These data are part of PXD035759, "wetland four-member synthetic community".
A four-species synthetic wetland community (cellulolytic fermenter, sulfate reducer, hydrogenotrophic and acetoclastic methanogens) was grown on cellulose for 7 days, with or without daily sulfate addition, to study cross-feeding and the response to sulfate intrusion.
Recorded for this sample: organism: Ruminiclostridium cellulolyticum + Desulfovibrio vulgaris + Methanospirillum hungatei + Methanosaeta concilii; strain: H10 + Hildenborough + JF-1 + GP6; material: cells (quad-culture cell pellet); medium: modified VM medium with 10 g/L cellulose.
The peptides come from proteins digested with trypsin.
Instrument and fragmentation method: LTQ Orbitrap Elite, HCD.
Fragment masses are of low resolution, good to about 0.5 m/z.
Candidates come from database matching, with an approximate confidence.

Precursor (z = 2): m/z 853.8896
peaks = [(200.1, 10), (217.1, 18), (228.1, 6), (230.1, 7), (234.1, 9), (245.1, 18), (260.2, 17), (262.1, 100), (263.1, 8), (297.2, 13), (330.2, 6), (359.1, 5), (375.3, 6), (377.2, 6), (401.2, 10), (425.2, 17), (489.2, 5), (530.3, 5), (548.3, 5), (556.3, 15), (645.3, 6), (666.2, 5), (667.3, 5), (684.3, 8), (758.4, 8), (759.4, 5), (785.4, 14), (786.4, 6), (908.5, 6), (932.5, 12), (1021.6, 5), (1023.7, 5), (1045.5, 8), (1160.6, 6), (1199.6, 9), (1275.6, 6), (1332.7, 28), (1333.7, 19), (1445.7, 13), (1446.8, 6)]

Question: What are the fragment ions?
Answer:
297.2  y2
425.2  y3
556.3  y4
684.3  y5
785.4  y6
932.5  y7
1045.5  y8
1160.6  y9
1275.6  y10
1332.7  y11
1445.7  y12
262.1  b2
375.3  b3
1023.7  b9
666.2  y5-H2O
667.3  y5-NH3
245.1  b2-NH3
530.3  b5-NH3
645.3  b6-NH3
758.4  b7-NH3
234.1  a2
759.4  b7-NH3 isotope
786.4  y6 isotope
1333.7  y11 isotope
1446.8  y12 isotope

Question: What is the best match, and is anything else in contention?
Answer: FNIGDDLFTQMKYD (secure, 99%)

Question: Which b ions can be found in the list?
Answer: b2, b3 and b9.

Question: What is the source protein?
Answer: Glucanase (Ccel_0732, B8I7V4, Ruminiclostridium cellulolyticum), residues 305 to 318.

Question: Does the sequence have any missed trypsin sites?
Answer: 1 left uncut: after K12.

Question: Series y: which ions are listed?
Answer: y2, y3, y4, y5, y6, y7, y8, y9, y10, y11 and y12.